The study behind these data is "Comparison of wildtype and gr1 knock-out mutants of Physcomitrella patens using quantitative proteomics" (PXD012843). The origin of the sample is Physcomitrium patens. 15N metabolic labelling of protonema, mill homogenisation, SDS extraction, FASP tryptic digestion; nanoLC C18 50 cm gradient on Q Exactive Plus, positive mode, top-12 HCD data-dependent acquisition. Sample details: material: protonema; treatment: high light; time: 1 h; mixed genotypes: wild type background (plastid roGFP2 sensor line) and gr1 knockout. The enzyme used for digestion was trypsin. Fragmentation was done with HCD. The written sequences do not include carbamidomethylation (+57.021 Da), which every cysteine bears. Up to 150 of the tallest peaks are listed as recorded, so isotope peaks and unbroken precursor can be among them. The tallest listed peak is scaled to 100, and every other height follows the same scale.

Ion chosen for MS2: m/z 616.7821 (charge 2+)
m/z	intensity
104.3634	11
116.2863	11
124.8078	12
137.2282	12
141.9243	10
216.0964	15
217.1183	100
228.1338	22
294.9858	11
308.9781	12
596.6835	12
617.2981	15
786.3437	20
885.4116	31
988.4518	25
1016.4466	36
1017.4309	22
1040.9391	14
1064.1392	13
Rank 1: AREDGEQVMPT [0.80]
Fragment matches: 217.1183 y2, 1016.4466 b9, 885.4116 b8, 988.4518 a9, 228.1338 internal QV, 786.3437 b7